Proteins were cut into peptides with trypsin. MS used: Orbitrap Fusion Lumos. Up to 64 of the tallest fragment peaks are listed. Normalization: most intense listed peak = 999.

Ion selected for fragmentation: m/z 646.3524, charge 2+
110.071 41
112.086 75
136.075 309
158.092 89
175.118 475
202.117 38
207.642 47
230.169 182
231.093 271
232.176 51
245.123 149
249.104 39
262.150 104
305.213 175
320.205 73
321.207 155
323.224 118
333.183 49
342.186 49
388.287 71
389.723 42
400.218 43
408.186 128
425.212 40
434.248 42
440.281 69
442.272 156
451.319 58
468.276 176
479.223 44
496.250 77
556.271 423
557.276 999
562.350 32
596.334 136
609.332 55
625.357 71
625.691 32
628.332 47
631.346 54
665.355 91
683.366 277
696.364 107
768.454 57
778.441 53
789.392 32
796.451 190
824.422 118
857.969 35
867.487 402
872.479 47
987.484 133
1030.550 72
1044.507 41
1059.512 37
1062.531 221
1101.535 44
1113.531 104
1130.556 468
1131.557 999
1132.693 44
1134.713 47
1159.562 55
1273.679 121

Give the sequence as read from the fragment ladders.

The precursor sits at m/z 646.3524 with charge 2+, so the neutral mass is 1290.690 Da.

y series, reading in from the C-terminus, initial value water plus a proton (19.018):
y1 175.118: +156.100 = R
y2 262.150: +87.032 = S
y3 425.212: +163.062 = Y
y4 496.250: +71.038 = A
y5 609.332: +113.082 = L/I
y6 696.364: +87.032 = S
y7 824.422: +128.058 = Q
Delta mass, final y ion to intact peptide (MH+): 467.28 = Y with the terminal +304.21

Reading the b ions from the N-terminus, with a proton (1.007) as the start:
b1 468.276: +467.269 = Y with the terminal +304.21
b2 596.334: +128.058 = Q
b3 683.366: +87.032 = S
b4 796.451: +113.085 = L/I
b5 867.487: +71.036 = A
b6 1030.550: +163.063 = Y
(MH+ - H2O) less the final b ion: 243.14 = tentatively R + S, order unknown

The peptide [TMTpro]-YQSLAYSR is the match, with a theoretical mass of 1290.689 Da. These steps cannot tell L from I.

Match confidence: confident, 99%
Peak assignments:
112.086 imm R-NH3
136.075 imm Y
158.092 y1-NH3
175.118 y1
245.123 y2-NH3
262.150 y2
305.213 intact tag
400.218 QSLA internal
408.186 y3-NH3
425.212 y3
440.281 a1
468.276 b1
479.223 y4-NH3
496.250 y4
596.334 b2
609.332 y5
665.355 b3-H2O
683.366 b3
696.364 y6
768.454 a4
778.441 b4-H2O
796.451 b4
824.422 y7
867.487 b5
1030.550 b6